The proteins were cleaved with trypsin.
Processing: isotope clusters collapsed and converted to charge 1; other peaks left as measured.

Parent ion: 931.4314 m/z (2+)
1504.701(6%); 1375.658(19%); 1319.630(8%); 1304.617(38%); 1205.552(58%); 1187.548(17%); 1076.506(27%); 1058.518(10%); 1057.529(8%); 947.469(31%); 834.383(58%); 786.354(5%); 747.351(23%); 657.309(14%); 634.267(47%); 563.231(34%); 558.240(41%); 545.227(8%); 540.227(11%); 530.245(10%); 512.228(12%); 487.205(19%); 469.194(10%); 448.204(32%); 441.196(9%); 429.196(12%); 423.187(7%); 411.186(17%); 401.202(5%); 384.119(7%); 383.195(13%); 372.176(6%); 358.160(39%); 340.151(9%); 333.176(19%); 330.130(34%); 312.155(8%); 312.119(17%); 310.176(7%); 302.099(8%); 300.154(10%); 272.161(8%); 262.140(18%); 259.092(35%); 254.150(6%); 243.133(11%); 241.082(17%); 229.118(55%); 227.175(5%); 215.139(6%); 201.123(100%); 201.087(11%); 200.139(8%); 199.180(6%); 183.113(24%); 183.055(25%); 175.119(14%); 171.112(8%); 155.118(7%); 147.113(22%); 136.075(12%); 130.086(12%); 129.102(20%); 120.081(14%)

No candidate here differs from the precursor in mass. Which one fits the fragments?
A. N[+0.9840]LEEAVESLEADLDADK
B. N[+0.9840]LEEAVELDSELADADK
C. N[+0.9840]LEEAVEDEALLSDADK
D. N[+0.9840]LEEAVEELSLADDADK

Option D.

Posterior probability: 98%
Ion assignments:
129.102  y1-H2O
130.086  y1-NH3
147.113  y1
171.112  internal AV
201.087  internal EA
201.123  a2
215.139  internal LE-CO
229.118  b2
241.082  internal EE-H2O
243.133  internal LE
254.150  internal SLA-H2O
259.092  internal EE
262.140  y2
272.161  internal SLA
300.154  internal EAV
302.099  internal ADD
312.119  internal EEA-H2O
330.130  internal EEA
333.176  y3
340.151  b3-H2O
358.160  b3
372.176  internal LEE
429.196  internal EEAV
448.204  y4
469.194  b4-H2O
487.205  b4
530.245  y10-NH3^2
540.227  b5-H2O
558.240  b5
563.231  y5
634.267  y6
657.309  b6
747.351  y7
786.354  b7
834.383  y8
947.469  y9
1076.506  y10
1187.548  y11-H2O
1205.552  y11
1304.617  y12
1375.658  y13
1504.701  y14